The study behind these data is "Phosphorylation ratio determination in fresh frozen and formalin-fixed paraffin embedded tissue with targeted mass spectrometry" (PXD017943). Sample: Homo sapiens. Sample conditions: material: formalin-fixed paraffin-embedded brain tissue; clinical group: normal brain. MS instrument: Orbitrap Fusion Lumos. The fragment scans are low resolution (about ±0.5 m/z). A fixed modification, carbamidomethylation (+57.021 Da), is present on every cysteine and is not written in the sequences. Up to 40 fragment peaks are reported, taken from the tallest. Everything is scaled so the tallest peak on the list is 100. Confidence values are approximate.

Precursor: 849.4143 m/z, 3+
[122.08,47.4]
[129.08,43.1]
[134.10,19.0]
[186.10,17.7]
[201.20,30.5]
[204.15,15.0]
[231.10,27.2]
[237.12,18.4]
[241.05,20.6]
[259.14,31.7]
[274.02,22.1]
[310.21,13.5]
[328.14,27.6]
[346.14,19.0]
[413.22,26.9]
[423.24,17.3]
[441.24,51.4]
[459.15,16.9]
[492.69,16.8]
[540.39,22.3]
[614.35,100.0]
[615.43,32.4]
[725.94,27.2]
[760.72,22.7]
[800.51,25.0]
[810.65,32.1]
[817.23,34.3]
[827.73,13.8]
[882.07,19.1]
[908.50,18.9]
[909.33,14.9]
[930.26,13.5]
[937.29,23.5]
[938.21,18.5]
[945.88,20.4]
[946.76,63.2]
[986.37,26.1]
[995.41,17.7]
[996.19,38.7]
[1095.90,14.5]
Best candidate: EESLVEELS(+79.97)PASEKKPVPPSEGK (very likely)
PTMs: phosphorylation on S9
Molecular formula: C107H177N26O43P
Monoisotopic mass: 2545.2200 Da
Matched intensity: 55%
Bond coverage: 7 of 22
Protein match: Bcl-2-like protein 13 (BCL2L13, Q9BXK5)
Order not fixed by the main ion series: V5-S9, P10-K15, P16-V17, P18-E21, G22-K23
Assignments:
y2	204.15
y6	614.35
y8	810.65
y14++	725.94
b2	259.14
b3	346.14
b4	459.15
y1-H2O	129.08
y2-H2O	186.10
y15-H3PO4++	760.72
y21-H3PO4++	1095.90
b2-H2O	241.05
b3-H2O	328.14
b4-H2O	441.24
b16-H2O++	908.50
a2	231.10
b5-H2O or y15+++	540.39
y18++ or y19-H3PO4++	995.41
precursor-H3PO4+++	817.23
y6 iso1	615.43